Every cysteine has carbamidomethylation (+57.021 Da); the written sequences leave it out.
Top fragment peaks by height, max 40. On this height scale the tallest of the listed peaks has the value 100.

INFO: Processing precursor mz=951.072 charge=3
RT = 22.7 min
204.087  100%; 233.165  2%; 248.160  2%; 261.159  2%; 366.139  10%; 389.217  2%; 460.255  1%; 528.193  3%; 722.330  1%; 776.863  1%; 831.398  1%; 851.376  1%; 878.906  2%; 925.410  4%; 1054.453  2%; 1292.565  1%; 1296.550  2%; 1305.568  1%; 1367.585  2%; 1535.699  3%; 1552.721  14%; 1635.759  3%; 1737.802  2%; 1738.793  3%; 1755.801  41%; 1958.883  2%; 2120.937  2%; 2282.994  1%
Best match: LFQANQEGSTN(HexNAc4Hex3)DTK, 90%
Calculated monoisotopic mass: 2850.1925 Da | Precursor neutral mass: 2850.194 Da | Residues the ladder does not order: L1-F2, N5-Q6, G8-D12, T13-K14
Peak labels:
- oxonium HexNAc, 204.087
- a_2, 233.165
- y_2, 248.160
- b_2, 261.159
- oxonium HexHexNAc, 366.139
- b_3, 389.217
- b_4, 460.255
- oxonium Hex2HexNAc, 528.193
- y_7, 722.330
- Y0(2+), 776.863
- b_7, 831.398
- y_8, 851.376
- y_12, 1292.565
- b_12, 1305.568
- Y0, 1552.721
- Y1, 1755.801
- Y2, 1958.883
- Y3, 2120.937
- Y4, 2282.994

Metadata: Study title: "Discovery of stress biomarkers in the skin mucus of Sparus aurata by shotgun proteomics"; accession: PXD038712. Sample from Sparus aurata. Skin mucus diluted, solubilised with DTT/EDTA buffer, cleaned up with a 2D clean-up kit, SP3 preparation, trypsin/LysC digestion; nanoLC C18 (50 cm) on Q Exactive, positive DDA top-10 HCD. Recorded for this sample: material: skin mucus; treatment: hypoxia. The digestion used trypsin. Instrument = Q Exactive.